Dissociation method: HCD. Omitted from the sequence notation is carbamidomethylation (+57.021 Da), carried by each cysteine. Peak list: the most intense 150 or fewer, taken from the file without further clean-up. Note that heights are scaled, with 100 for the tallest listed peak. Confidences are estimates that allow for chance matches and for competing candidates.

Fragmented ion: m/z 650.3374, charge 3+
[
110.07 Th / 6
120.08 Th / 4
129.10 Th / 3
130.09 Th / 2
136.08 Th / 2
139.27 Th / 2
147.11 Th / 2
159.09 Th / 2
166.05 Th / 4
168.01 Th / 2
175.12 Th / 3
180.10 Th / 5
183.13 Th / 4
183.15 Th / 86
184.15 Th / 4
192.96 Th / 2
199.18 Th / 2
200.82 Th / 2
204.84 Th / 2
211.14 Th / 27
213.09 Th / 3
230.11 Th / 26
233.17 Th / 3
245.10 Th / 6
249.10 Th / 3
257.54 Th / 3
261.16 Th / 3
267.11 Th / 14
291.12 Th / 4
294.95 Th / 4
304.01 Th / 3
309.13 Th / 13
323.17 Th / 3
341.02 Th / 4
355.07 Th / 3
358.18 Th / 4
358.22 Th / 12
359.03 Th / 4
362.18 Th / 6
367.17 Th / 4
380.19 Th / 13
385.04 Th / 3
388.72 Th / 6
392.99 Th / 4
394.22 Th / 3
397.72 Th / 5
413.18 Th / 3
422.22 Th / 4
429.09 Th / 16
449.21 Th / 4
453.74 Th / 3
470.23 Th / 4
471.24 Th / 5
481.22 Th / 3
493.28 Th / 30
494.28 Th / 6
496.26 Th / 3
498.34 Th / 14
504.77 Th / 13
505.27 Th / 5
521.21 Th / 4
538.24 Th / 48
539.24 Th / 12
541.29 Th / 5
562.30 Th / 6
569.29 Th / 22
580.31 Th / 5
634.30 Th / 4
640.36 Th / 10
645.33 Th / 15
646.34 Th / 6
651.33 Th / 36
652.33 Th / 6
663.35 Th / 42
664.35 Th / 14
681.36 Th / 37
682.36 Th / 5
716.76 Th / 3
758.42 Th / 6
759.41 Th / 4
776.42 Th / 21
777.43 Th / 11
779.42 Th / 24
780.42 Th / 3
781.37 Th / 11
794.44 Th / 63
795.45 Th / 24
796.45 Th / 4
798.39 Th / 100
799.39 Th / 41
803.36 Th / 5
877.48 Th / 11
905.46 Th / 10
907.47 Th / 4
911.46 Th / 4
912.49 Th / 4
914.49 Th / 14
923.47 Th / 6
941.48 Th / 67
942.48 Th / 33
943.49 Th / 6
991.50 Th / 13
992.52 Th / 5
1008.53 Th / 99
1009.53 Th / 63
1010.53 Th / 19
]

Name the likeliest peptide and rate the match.
HELISTLM[+15.9949]PIFLGNHPN [high]

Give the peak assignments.
y2: 230.11
y3: 367.17
y4: 481.22
y5: 538.24
y7: 798.39
y9: 1008.53
y9++: 504.77
b2: 267.11
b3: 380.19
b4: 493.28
b5: 580.31
b6: 681.36
b7: 794.44
b7++: 397.72
b8: 941.48
b8++: 471.24
y2-NH3: 213.09
y5-NH3: 521.21
y6-NH3: 634.30
y7-NH3: 781.37
y9-NH3: 991.50
b2-H2O: 249.10
b3-H2O: 362.18
b5-H2O: 562.30
b6-H2O: 663.35
b7-H2O: 776.42
b7-H2O++: 388.72
b8-CH4SO: 877.48
b8-H2O: 923.47
int(PI-CO): 183.15
int(PI): 211.14
int(IF-CO): 233.17
int(M[+15.9949]P): 245.10
int(IF): 261.16
int(GNH): 309.13
int(PIF): 358.22
int(LGNH): 422.22
int(STLM[+15.9949]): 449.21
Imm-H: 110.07
Imm-F: 120.08
int(PI-CO) M+1: 184.15
b4 M+1: 494.28
y5 M+1: 539.24
b6-H2O M+1: 664.35
b6 M+1: 682.36
b7 M+1: 795.45
b7 M+2: 796.45
y7 M+1: 799.39
b8 M+1: 942.48
b8 M+2: 943.49
y9 M+1: 1009.53
y9 M+2: 1010.53

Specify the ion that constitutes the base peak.
m/z 798.39 is labelled y7, which refers to the last 7 residues (FLGNHPN), charge 1+.

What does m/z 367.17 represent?
The peak at m/z 367.17 is assigned to y3, which represents the last 3 residues (HPN), charge 1+.

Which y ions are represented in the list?
y2, y3, y4, y5, y7 and y9.

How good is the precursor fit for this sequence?
Taking 650.3365 as the calculated m/z, the error equals +1.4 ppm.